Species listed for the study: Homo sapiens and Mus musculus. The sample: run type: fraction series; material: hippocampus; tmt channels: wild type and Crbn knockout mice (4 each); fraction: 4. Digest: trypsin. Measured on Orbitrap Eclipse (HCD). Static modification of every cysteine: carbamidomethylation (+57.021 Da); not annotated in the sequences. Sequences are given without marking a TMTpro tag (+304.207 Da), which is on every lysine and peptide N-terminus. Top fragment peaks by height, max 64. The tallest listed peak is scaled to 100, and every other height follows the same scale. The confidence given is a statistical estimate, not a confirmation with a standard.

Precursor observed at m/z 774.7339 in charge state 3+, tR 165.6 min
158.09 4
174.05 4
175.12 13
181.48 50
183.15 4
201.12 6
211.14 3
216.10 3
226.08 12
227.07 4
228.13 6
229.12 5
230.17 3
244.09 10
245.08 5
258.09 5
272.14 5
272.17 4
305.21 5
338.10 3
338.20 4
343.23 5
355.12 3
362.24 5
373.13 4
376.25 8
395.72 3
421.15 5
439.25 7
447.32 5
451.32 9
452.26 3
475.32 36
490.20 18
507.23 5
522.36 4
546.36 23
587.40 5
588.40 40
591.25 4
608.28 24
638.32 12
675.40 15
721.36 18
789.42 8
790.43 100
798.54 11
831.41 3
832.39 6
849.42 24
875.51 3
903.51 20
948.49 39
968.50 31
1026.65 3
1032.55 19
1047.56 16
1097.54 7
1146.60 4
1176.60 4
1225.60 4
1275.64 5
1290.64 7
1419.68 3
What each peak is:
790.43: b5
948.49: y7
475.32: b2
849.42: y6
608.28: y4
546.36: b3
903.51: b6
1032.55: b7
490.20: y3-NH3
721.36: y5
1047.56: y8
675.40: b4
175.12: y1
226.08: int EN-H2O
244.09: int EN
1290.64: y10
228.13: int VQ
832.39: y6-NH3
201.12: int DI-CO
229.12: int DI
1275.64: b9
507.23: y3
245.08: int ED
362.24: b1
272.14: y2-NH3
447.32: a2
305.21: tag ion
1176.60: y9
227.07: int ED-H2O
591.25: y4-NH3
373.13: int ENE
158.09: y1-NH3
1146.60: b8
875.51: a6
216.10: int EN-CO
355.12: int ENE-H2O
831.41: y6-H2O
1419.68: y11
Peptide: GLAEDIENEVVQITW(diox)NR
How sure: 90%
Molecular formula: C94[13C]7H161N25[15N]2O35
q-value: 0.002
Neutral mass: 2321.180 Da
Residues the ladder does not order: W15-N16